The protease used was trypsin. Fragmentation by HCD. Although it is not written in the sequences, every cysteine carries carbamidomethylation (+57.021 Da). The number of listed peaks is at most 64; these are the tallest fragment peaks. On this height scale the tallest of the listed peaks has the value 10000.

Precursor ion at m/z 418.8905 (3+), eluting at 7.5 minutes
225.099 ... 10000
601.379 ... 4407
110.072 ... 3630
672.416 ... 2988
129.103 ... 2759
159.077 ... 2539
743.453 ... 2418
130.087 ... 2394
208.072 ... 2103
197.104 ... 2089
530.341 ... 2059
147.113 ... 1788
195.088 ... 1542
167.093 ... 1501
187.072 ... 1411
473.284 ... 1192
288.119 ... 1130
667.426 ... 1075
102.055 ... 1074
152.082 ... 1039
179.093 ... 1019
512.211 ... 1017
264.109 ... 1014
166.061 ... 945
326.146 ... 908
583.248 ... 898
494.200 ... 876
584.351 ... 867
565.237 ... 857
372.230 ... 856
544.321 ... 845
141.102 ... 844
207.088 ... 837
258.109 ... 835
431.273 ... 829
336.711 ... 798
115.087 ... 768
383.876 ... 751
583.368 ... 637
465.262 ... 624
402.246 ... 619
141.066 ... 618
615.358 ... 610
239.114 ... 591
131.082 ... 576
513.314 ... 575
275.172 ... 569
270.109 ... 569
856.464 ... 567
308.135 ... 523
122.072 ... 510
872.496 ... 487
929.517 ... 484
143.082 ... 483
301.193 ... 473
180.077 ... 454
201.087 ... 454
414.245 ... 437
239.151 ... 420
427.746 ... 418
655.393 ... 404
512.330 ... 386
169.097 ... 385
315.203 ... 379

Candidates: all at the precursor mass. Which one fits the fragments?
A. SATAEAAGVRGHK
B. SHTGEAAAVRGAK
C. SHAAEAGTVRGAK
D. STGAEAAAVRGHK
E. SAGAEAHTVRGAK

The answer is B. Matched b and y ions stand at 2 for A, 17 for B, 5 for C, 1 for D and 5 for E.

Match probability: 99%
What each peak is:
- y1, 147.113
- y3, 275.172
- y4, 431.273
- y5, 530.341
- y6, 601.379
- y6^2+, 301.193
- y7, 672.416
- y7^2+, 336.711
- y8, 743.453
- y8^2+, 372.230
- y9, 872.496
- y10, 929.517
- y10^2+, 465.262
- b2, 225.099
- b3, 326.146
- b5, 512.211
- b6, 583.248
- y1-18, 129.103
- y1-17, 130.087
- y4-17, 414.245
- y5-17, 513.314
- y6-17, 584.351
- y7-17, 655.393
- y9-18^2+, 427.746
- b2-18, 207.088
- b3-18, 308.135
- b5-18, 494.200
- b6-18, 565.237
- a2, 197.104
- int AA-28, 115.087
- int TG-28, 131.082
- int TG-18, 141.066
- int AA, 143.082
- int TG, 159.077
- int GE, 187.072
- int EA, 201.087
- int HT, 239.114
- int GEA, 258.109
- int TGE-18, 270.109
- int TGE, 288.119
- immonium E, 102.055
- immonium H, 110.072